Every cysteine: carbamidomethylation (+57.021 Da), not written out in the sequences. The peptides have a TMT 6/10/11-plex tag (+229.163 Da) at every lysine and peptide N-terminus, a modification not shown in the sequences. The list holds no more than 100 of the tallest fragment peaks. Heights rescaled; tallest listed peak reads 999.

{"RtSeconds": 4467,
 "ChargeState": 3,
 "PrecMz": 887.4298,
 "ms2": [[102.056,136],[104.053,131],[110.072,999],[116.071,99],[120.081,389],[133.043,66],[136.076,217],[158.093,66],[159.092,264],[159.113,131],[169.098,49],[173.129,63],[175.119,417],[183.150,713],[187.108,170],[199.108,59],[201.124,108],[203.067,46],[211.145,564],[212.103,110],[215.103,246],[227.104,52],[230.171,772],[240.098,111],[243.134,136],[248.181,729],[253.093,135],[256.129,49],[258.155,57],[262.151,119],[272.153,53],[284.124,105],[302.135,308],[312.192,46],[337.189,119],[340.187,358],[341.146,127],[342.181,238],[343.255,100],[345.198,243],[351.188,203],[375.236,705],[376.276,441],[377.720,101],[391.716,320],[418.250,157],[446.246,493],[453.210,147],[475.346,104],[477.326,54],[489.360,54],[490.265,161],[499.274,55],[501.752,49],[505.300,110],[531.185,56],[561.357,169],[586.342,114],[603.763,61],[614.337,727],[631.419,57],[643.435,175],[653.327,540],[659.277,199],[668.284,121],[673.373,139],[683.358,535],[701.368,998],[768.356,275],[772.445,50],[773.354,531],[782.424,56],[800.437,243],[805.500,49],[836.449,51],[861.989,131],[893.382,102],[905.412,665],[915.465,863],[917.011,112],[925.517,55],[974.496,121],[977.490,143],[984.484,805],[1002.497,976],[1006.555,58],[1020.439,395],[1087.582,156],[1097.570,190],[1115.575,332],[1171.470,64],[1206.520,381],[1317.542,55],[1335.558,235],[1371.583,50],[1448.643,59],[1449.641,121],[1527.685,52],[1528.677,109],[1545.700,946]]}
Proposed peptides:
- DTPASVDSIPLEWDHDYDLSR | very strong
Precursor mass error: +2.7 ppm | Explained intensity: 78% | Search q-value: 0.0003 | Observed mass: 2659.268 Da | Residues whose order the peaks leave open: P3-A4
Assigned peaks: 175.119 y1 | 262.151 y2 | 375.236 y3 | 490.265 y4 | 653.327 y5 | 768.356 y6 | 905.412 y7 | 453.210 y7++ | 1020.439 y8 | 1206.520 y9 | 603.763 y9++ | 1335.558 y10 | 668.284 y10++ | 1448.643 y11 | 1545.700 y12 | 773.354 y12++ | 345.198 b1 | 446.246 b2 | 614.337 b4 | 701.368 b5 | 800.437 b6 | 915.465 b7 | 1002.497 b8 | 1115.575 b9 | 158.093 y1-NH3 | 1317.542 y10-H2O | 659.277 y10-H2O++ | 1527.685 y12-H2O | 1528.677 y12-NH3 | 683.358 b5-H2O | 782.424 b6-H2O | 984.484 b8-H2O | 1097.570 b9-H2O | 418.250 a2 | 586.342 a4 | 673.373 a5 | 772.445 a6 | 974.496 a8 | 1087.582 a9 | 159.113 internal SV-CO | 169.098 internal PA | 173.129 internal SI-CO | 183.150 internal IP-CO | 187.108 internal SV | 199.108 internal TP | 201.124 internal SI | 203.067 internal DS | 211.145 internal IP | 215.103 internal VD | 243.134 internal LE | 253.093 internal DH | 256.129 internal PAS | 284.124 internal SVD-H2O | 302.135 internal SVD | 340.187 internal PLE | 531.185 internal DHDY | 102.056 imm E | 110.072 imm H | 136.076 imm Y | 159.092 imm W | 230.171 intact tag

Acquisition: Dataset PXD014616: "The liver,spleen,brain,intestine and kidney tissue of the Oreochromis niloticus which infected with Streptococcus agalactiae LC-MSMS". Species of origin: Oreochromis niloticus niloticus. Experimental condition: fraction: 5. Protease for the digest: trypsin. Setup: Q Exactive, HCD.